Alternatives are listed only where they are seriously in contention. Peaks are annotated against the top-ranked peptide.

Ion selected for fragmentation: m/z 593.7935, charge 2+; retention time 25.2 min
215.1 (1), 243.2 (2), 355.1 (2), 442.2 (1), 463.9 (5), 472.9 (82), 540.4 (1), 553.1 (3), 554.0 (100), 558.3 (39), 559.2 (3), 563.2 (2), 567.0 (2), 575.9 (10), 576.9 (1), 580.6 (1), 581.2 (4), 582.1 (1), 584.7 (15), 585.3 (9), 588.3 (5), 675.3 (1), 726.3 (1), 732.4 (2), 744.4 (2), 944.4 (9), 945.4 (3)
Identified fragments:
463.9	y9-H2O++
472.9	y9++
581.2	b6-H2O
582.1	b6-H2O isotope
584.7	prec-H2O++
588.3	y5
944.4	y9
945.4	y9 isotope
Best candidate: ELPDGSPMNVK (prob. 90%)
Modifications: none; Chemical formula: C50H83N13O18S; Precursor mass error: +2.1 ppm; Measured neutral mass: 1185.572 Da

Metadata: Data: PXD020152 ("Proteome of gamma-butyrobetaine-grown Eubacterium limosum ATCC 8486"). Sample origin: Eubacterium limosum. Sample conditions: strain: ATCC 8486; genome: CP019962.1; material: cells; treatment: gamma-butyrobetaine as growth substrate; dose: 50 mM; medium: defined anaerobic low salt medium. Peptides were produced with trypsin as the protease. These spectra were measured on Orbitrap Fusion. Fragment m/z values are accurate only to about 0.5.